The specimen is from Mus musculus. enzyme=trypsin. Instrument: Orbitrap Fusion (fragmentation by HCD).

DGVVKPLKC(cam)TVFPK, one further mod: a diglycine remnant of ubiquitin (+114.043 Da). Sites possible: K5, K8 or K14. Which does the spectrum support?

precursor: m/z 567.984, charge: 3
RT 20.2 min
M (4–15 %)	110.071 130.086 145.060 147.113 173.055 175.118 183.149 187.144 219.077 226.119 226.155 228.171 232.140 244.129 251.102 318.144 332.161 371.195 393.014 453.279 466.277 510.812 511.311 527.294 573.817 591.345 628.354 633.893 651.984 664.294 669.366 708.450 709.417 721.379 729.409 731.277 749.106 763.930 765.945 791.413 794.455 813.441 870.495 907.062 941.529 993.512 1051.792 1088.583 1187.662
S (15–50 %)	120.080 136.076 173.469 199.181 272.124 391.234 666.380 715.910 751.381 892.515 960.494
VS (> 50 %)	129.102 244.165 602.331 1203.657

ion(s): y9^2+ at 602.331, y7 at 993.512 and y9 at 1203.657 | fits: K8 | does not fit: K5. y2 at 244.165, y3 at 391.234 and y6 at 751.381 can be explained by K8 but not by K14. The modified residue is K8: DGVVKPLK(gg)C(cam)TVFPK.

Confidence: very strong, 99%
Peak assignments:
147.113,y1
244.165,y2
391.234,y3
591.345,y5
751.381,y6
993.512,y7
1203.657,y9
602.331,y9^2+
666.380,y10^2+
715.910,y11^2+
173.055,b2
272.124,b3
371.195,b4
709.417,b7
129.102,y1-H2O
130.086,y1-NH3
226.155,y2-H2O
1088.583,y8-H2O
721.379,b12-NH3^2+
145.060,a2
244.129,a3
228.171,int(VK)
453.279,int(PLK(gg))
120.080,F immonium